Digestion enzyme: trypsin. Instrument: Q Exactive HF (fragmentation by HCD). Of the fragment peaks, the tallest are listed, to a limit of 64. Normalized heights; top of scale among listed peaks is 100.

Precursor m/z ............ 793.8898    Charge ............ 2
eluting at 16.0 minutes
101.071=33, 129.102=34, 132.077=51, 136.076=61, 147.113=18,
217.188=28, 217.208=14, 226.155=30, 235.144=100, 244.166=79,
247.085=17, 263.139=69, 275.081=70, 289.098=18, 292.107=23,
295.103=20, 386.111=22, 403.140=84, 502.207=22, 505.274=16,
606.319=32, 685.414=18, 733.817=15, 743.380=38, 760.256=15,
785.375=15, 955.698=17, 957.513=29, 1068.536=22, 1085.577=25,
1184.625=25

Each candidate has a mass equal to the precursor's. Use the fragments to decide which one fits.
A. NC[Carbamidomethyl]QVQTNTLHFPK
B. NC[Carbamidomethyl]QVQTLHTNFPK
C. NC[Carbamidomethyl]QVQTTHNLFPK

Option B, NC[Carbamidomethyl]QVQTLHTNFPK. Matched b and y ions: 8 for A, 11 for B and 8 for C.

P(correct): 99%
Fragment matches:
y(1) 147.113
y(2) 244.166
y(4) 505.274
y(5) 606.319
y(6) 743.380
y(8) 957.513
y(9) 1085.577
y(10) 1184.625
b(2) 275.081
b(3) 403.140
b(4) 502.207
y(1)-H2O 129.102
y(2)-H2O 226.155
y(9)-NH3 1068.536
b(3)-NH3 386.111
a(2) 247.085
parent-NH3++ 785.375
int(C[Carbamidomethyl]Q) 289.098
imm(Q) 101.071